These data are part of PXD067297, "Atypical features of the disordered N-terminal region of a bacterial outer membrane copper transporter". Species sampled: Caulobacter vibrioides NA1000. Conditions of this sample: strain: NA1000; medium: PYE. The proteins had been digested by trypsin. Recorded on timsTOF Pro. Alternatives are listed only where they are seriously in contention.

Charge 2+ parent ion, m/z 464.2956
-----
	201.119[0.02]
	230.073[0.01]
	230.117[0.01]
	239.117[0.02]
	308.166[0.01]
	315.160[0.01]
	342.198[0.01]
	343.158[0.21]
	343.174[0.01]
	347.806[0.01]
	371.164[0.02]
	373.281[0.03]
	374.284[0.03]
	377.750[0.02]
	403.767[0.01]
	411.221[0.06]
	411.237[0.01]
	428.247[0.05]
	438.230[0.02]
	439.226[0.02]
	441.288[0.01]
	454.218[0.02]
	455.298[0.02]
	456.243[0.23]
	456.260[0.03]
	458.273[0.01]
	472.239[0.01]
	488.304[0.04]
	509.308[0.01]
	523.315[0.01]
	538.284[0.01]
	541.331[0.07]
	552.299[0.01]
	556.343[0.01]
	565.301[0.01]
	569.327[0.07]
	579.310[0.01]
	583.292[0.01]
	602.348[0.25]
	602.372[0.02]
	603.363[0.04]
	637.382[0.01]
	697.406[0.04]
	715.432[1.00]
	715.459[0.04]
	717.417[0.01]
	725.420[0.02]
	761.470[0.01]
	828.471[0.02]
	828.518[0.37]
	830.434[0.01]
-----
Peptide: VLINDLLK
Assignment confidence: 99%
Elemental formula: C43H78N10O12 | Neutral mass: 926.577 Da | Order not fixed by the main ion series: L6-K8
Peak annotations:
m/z 343.158: internal-IND
m/z 373.281: y3
m/z 456.243: internal-LIND
m/z 488.304: y4
m/z 538.284: b5-NH3
m/z 602.348: y5
m/z 715.432: y6
m/z 828.518: y7